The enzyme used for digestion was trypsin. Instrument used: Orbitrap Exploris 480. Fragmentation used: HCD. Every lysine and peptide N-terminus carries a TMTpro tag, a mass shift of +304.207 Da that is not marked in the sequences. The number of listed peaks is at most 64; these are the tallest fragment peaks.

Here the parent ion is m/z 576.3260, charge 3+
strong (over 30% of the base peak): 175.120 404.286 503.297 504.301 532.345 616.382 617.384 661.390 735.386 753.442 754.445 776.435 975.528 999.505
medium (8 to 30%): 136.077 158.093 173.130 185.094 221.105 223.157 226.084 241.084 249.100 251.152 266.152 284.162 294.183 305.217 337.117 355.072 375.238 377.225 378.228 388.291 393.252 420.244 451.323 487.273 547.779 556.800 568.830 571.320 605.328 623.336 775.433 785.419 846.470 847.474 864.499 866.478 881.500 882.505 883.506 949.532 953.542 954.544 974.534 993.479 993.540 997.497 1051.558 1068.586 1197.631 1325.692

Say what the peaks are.
- 175.120: y1
- 404.286: b1
- 532.345: b2
- 616.382: y5
- 753.442: y6
- 503.297: y4
- 661.390: b3
- 158.093: y1-NH3
- 775.433: b4
- 305.217: cleaved tag
- 375.238: y3
- 846.470: b5
- 377.225: y6^2+
- 974.534: b6
- 881.500: y7

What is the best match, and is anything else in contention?
VQENAQHIQSLR
Confidence: near certain

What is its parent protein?
NOC2 like nucleolar associated transcriptional repressor (Noc2l, J3QK52), residues 581 to 592.

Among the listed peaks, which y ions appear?
y1, y3, y4, y5, y6 and y7.

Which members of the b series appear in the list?
b1, b2, b3, b4, b5 and b6.